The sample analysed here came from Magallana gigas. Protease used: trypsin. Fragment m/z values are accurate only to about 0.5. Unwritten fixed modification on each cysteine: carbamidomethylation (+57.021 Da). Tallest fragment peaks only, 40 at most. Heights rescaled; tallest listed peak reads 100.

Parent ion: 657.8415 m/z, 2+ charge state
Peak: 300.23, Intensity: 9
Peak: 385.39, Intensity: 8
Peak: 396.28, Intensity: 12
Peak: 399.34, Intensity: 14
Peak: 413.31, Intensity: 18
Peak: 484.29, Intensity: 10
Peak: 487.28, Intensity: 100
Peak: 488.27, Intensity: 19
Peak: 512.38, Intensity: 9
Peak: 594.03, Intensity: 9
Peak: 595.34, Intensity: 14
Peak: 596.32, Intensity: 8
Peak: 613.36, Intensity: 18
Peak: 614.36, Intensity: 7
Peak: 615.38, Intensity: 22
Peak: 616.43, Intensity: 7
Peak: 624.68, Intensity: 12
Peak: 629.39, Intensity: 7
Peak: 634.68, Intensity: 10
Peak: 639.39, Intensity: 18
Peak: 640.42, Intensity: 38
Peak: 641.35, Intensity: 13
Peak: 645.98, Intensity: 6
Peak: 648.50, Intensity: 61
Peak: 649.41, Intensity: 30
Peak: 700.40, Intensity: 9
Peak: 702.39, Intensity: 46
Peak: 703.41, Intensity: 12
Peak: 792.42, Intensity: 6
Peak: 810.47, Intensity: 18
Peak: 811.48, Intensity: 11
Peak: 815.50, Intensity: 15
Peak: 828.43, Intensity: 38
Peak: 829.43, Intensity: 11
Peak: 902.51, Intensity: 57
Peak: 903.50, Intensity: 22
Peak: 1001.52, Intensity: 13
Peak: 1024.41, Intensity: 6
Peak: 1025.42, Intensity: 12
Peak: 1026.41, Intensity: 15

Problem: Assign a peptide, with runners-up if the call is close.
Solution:
  GAGQVSLSQPSQR [high]

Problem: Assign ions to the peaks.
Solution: b5-NH3 (396.28), b5 (413.31), y4 (487.28), y4 iso1 (488.27), y11 2+ (594.03), b7-H2O (595.34), b7 (613.36), b7 iso1 (614.36), y5 (615.38), y5 iso1 (616.43), y12 2+ (629.39), parent-H2O 2+ (648.50), b8 (700.40), y6 (702.39), y6 iso1 (703.41), b9-H2O (810.47), b9-H2O iso1 (811.48), y7 (815.50), b9 (828.43), b9 iso1 (829.43), y8 (902.51), y8 iso1 (903.50), y9 (1001.52)